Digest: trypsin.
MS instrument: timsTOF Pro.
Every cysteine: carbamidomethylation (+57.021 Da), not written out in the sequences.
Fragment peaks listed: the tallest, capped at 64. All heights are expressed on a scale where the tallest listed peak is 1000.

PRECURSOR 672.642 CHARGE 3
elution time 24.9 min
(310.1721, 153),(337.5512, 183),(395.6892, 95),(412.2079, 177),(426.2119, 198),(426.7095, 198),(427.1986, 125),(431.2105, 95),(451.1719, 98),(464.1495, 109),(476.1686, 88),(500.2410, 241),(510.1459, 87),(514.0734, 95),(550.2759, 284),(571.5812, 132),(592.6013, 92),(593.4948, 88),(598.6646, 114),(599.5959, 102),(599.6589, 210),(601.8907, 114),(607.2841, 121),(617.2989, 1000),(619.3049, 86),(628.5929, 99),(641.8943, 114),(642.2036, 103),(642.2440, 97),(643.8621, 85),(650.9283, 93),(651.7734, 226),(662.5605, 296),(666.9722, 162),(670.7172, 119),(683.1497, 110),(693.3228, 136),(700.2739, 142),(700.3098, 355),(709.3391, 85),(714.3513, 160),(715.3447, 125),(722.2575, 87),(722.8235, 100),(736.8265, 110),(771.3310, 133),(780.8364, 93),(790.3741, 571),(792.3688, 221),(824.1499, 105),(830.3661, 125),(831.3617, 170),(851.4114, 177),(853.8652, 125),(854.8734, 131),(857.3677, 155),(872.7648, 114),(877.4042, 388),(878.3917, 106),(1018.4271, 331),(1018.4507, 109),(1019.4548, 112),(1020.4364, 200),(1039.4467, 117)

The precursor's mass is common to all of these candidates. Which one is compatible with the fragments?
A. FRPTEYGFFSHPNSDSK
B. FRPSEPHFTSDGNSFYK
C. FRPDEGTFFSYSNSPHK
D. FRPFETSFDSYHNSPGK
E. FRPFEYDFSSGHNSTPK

It is B, FRPSEPHFTSDGNSFYK. Matches among the b and y ions: 4 for A, 12 for B, 1 for C, 0 for D and 0 for E.

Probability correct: 0.99
Peak assignments: 310.1721 y2 +YK, 715.3447 y6, 830.3661 y7 +D, 1018.4507 y9 +TS, 700.3098 y12 2+ +PHF, 617.2989 b5, 714.3513 b6 +P, 851.4114 b7 +H, 426.2119 b7 2+, 550.2759 b9 2+ +FT, 736.8265 b13 2+, 853.8652 b15 2+ +SF, 771.3310 b14-H2O 2+, 666.9722 prec-NH3 3+, 426.7095 b7 2+ iso1, 1019.4548 y9 iso1